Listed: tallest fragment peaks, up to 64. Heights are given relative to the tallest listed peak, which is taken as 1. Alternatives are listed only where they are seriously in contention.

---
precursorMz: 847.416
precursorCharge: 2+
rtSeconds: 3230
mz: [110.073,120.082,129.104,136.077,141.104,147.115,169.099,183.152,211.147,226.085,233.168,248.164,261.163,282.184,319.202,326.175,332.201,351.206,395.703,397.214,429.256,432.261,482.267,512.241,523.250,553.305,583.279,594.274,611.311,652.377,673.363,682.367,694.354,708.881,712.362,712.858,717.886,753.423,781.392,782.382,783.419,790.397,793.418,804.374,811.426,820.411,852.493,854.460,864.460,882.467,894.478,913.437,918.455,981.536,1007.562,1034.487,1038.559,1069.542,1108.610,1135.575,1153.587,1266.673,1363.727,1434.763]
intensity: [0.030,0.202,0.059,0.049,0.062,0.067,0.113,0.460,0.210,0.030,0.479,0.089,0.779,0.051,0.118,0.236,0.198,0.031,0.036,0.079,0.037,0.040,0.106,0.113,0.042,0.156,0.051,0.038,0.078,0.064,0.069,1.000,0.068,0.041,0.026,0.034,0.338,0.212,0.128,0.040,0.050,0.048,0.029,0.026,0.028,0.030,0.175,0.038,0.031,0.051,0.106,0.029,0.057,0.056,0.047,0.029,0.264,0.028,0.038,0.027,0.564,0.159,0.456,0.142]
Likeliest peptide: ATN(-17.03)GGSDTLLSFDSGLR
How sure: 35%
Other possibilities: something unlisted (65%)
Annotated peaks: 120.082 = immonium F; 781.392 = y_7; 894.478 = y_8; 694.354 = y_6; 1007.562 = y_9; 432.261 = y_4; 1108.610 = y_10; 712.858 = y_14^2; 913.437 = b_10

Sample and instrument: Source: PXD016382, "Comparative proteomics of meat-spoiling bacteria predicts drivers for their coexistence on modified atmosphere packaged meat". The sample: material: bacterial cells; medium: meat simulation medium; time: exponential growth phase. Digested with trypsin. Measured on Q Exactive HF-X (HCD).